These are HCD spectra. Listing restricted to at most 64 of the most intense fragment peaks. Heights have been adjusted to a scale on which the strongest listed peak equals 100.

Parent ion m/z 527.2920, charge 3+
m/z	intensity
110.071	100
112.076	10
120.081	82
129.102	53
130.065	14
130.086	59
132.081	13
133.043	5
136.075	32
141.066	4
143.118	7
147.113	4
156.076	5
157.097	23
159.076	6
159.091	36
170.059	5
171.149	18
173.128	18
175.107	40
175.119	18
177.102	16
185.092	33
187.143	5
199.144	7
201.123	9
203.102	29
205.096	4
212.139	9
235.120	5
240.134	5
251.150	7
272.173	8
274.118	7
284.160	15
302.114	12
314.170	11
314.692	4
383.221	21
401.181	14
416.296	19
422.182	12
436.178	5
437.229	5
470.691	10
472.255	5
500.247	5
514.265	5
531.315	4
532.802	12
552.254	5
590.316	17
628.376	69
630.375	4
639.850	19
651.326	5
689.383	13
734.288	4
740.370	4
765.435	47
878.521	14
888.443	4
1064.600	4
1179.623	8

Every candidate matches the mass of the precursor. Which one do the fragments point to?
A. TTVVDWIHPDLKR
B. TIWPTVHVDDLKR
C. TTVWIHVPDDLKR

A fits best. For the b and y ions, the match counts are 14 for A, 4 for B and 6 for C.

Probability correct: 99%
Fragment annotation: 110.07 -> immonium H, 159.09 -> immonium W, 171.15 -> internal VV-CO, 173.13 -> internal TV-CO, 175.11 -> a_2, 175.12 -> y_1, 185.09 -> b_2-H2O, 199.14 -> internal VV, 201.12 -> internal TV, 203.10 -> b_2, 235.12 -> internal HP, 251.15 -> internal IH, 274.12 -> internal DW-CO, 284.16 -> b_3-H2O, 302.11 -> internal DW, 314.17 -> internal VVD, 314.69 -> y_5 2+, 383.22 -> y_6 2+, 401.18 -> internal VDW, 416.30 -> y_3, 437.23 -> internal WIH, 500.25 -> internal VVDW, 514.27 -> internal VDWI, 532.80 -> y_8 2+, 552.25 -> internal DWIH, 590.32 -> y_9 2+, 628.38 -> y_5, 639.85 -> y_10 2+, 689.38 -> y_11 2+, 765.44 -> y_6, 878.52 -> y_7, 1064.60 -> y_8, 1179.62 -> y_9